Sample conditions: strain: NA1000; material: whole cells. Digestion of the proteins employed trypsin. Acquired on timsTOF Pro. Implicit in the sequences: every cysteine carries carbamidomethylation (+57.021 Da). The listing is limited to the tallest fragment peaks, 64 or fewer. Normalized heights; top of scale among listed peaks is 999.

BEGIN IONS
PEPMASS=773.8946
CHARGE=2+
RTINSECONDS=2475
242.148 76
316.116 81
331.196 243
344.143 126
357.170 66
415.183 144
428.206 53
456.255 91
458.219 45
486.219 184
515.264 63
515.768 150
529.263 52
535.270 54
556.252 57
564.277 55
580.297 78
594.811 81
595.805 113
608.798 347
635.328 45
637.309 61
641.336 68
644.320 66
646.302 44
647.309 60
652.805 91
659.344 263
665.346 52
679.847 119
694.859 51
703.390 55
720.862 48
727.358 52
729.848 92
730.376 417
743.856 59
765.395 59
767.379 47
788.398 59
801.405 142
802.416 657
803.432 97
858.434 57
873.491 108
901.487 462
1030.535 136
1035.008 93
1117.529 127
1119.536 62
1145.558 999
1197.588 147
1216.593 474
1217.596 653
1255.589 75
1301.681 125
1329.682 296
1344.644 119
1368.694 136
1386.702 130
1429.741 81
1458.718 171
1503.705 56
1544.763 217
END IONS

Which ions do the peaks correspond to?
331.196 -> y4, 646.302 -> y7, 456.255 -> b4, 802.416 -> b8, 901.487 -> b9, 1030.535 -> b10, 515.768 -> b10(2+), 1145.558 -> b11, 1216.593 -> b12, 608.798 -> b12(2+), 1329.682 -> b13, 665.346 -> b13(2+), 1386.702 -> b14, 727.358 -> y8-H2O, 564.277 -> b11-H2O(2+), 1368.694 -> b14-H2O, 720.862 -> b15-NH3(2+), 873.491 -> a9, 1301.681 -> a13, 765.395 -> precursor-NH3(2+), 242.148 -> internal-AAV, 344.143 -> internal-VED, 415.183 -> internal-AVED, 1217.596 -> b12 M+1

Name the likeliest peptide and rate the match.
LRADGFAAVEDAIGAA, 0.99

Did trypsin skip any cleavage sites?
1, on the C-terminal side of R2.

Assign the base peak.
The peak at m/z 1145.558 is assigned to b11, which represents the first 11 residues (LRADGFAAVED), charge 1+.

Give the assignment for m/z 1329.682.
Ion: b13. m/z: 1329.682. Corresponds to the first 13 residues (LRADGFAAVEDAI), charge 1+.

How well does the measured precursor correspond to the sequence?
Theory gives m/z 773.8966; the error is then -2.6 ppm.